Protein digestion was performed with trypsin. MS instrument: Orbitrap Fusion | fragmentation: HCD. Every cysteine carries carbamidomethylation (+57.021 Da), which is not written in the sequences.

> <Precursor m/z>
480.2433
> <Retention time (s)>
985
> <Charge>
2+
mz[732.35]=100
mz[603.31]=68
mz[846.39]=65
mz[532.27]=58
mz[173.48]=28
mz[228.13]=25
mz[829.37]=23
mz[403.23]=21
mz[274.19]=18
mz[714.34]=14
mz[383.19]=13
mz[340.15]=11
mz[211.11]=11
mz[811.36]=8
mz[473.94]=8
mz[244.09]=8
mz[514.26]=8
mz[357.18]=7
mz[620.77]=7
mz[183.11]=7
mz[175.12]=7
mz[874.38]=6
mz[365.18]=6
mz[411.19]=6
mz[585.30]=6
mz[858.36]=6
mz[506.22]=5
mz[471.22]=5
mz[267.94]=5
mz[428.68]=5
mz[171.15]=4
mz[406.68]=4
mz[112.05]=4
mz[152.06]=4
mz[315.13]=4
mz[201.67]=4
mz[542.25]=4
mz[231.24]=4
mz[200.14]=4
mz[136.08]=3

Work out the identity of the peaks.
175.12 (y1), 274.19 (y2), 403.23 (y3), 532.27 (y4), 603.31 (y5), 732.35 (y6), 846.39 (y7), 228.13 (b2), 357.18 (b3), 514.26 (y4-H2O), 585.30 (y5-H2O), 714.34 (y6-H2O), 829.37 (y7-NH3), 211.11 (b2-NH3), 340.15 (b3-NH3), 411.19 (b4-NH3), 200.14 (a2), 244.09 (int NE), 315.13 (int NEA)

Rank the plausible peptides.
LNEAEEVR, probability 99%

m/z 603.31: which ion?
m/z 603.31 = y5; the last 5 residues (AEEVR), charge 1+.

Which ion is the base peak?
The ion y6 gives the peak at m/z 732.35; it corresponds to the last 6 residues (EAEEVR), charge 1+.

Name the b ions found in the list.
b2 and b3.

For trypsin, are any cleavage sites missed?
It has none.